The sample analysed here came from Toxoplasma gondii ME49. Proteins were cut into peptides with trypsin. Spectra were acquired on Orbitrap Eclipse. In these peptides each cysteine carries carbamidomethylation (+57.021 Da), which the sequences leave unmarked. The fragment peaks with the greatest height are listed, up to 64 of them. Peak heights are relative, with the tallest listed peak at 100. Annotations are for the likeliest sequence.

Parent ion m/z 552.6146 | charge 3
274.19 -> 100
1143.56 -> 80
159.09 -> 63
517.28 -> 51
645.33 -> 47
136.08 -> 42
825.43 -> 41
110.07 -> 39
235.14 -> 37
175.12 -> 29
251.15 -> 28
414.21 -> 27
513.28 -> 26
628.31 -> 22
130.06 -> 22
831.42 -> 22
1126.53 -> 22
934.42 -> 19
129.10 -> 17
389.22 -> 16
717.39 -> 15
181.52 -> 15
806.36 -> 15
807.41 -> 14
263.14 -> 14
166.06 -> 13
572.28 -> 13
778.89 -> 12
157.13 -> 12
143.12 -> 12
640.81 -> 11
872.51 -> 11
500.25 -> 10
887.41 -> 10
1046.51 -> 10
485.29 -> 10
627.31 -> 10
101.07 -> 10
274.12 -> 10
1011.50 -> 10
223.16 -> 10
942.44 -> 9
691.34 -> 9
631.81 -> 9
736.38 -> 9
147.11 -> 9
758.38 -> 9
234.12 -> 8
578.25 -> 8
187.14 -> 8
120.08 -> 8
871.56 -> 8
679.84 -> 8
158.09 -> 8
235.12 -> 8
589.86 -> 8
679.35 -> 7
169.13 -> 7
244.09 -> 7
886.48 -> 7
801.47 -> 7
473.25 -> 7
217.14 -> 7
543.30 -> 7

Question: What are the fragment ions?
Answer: y1 175.12 | y2 274.19 | y3 389.22 | y4 517.28 | y5 645.33 | y6 831.42 | y8 1046.51 | y9 1143.56 | y9 2+ 572.28 | y10 2+ 640.81 | y12 2+ 778.89 | b2 263.14 | b4 513.28 | b7 825.43 | b8 1011.50 | y1-NH3 158.09 | y4-NH3 500.25 | y5-NH3 628.31 | y7-NH3 942.44 | y9-NH3 1126.53 | y10-H2O 2+ 631.81 | b7-H2O 807.41 | a2 235.14 | a4 485.29 | internal IH-CO 223.16 | internal HP 235.12 | internal QD 244.09 | internal IH 251.15 | internal YIH 414.21 | imm(Q) 101.07 | imm(H) 110.07 | imm(Y) 136.08 | imm(W) 159.09

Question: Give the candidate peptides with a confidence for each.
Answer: VYIHPSQWQQDVR (0.99)

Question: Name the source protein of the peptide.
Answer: Bromodomain-containing protein (TGME49_264640, S8GH82), residues 560 to 572.

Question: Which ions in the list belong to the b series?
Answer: b2, b4, b7 and b8.

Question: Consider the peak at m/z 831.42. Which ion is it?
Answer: Ion y6 is the peak at m/z 831.42: the last 6 residues (WQQDVR), charge 1+.